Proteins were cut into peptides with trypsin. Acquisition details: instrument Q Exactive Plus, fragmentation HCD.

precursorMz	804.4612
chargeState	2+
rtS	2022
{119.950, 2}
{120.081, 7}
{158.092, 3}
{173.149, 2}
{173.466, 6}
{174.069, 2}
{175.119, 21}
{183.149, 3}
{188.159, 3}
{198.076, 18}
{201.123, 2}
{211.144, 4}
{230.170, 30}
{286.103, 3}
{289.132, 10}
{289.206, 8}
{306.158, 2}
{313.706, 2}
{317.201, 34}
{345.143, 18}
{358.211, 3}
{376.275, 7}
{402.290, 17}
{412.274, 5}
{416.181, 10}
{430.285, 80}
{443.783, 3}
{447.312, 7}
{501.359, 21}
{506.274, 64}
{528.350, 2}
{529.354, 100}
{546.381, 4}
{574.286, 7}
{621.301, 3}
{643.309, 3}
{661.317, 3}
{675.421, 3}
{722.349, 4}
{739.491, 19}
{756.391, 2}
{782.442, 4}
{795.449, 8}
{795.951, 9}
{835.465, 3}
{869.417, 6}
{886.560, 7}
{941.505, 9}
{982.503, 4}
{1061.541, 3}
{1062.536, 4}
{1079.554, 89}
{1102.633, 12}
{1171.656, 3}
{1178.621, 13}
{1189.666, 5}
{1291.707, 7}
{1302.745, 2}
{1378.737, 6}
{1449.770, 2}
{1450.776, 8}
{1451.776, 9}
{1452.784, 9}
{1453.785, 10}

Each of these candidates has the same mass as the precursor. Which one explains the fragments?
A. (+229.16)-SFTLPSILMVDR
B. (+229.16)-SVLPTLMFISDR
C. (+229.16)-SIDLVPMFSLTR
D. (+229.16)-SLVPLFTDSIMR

(D)

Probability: 90%
What each peak is: 529.354 b3 | 1079.554 y9 | 430.285 b2 | 506.274 y4 | 317.201 b1 | 230.170 whole tag | 501.359 a3 | 175.119 y1 | 739.491 b5 | 402.290 a2 | 1178.621 y10 | 1102.633 b8 | 289.132 y2-NH3 | 795.951 parent-H2O²⁺ 13C | 795.449 parent-H2O²⁺ | 289.206 a1 | 1291.707 y11 | 886.560 b6 | 120.081 immonium F | 574.286 PLFTD internal | 869.417 y7 | 412.274 b2-H2O | 1189.666 b9 | 1062.536 y9-NH3 | 722.349 y6 | 982.503 y8 | 211.144 PL internal | 1171.656 b9-H2O | 621.301 y5 | 158.092 y1-NH3 | 183.149 PL-CO internal | 661.317 PLFTDS internal | 1061.541 y9-H2O | 358.211 PLF internal | 306.158 y2 | 1302.745 b10 | 201.123 SI internal